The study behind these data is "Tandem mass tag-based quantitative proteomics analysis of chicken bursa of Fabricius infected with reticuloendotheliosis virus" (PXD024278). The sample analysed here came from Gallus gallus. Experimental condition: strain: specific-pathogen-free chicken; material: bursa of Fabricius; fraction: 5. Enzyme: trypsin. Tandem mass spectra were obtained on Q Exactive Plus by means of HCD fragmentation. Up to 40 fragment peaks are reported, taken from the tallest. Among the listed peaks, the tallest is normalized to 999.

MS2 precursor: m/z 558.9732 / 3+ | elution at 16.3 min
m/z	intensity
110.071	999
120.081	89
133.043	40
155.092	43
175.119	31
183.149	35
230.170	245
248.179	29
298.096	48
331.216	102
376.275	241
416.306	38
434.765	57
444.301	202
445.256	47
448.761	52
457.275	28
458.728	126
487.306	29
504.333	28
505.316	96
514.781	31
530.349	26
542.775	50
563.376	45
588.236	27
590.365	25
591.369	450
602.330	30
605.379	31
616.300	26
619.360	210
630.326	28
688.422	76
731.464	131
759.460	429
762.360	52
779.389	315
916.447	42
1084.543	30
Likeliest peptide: (tmt)-TIFPAHC(cam)NEK(tmt) [high, 99%]
Mods: a TMT 6/10/11-plex tag on the N-terminus, carbamidomethylation on C7 and a TMT 6/10/11-plex tag on K10 | Monoisotopic mass: 1673.8965 Da | Precursor mass error: +0.8 ppm | Matched intensity: 90% | Backbone bonds with an ion: 9 of 9 | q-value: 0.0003 | From protein: Secretory phospholipase A2 receptor (PLA2R1, A0A8V0ZHQ7) | Position in protein: 779-788 | Observed mass: 1673.898 Da | Residues whose order the peaks leave open: none
Peaks accounted for: 110.071 imm. H; 591.369 b3; 759.460 b5; 779.389 y4; 230.170 cleaved tag; 376.275 y1; 619.360 y3; 444.301 b2; 731.464 a5; 458.728 y5++; 331.216 b1; 505.316 y2; 120.081 imm. F; 688.422 b4; 762.360 y4-NH3; 448.761 b6++; 542.775 y7++; 298.096 HC(cam) internal; 563.376 a3; 916.447 y5; 133.043 imm. C(cam); 416.306 a2; 602.330 y3-NH3; 1084.543 y7; 487.306 y2-H2O; 616.300 y8++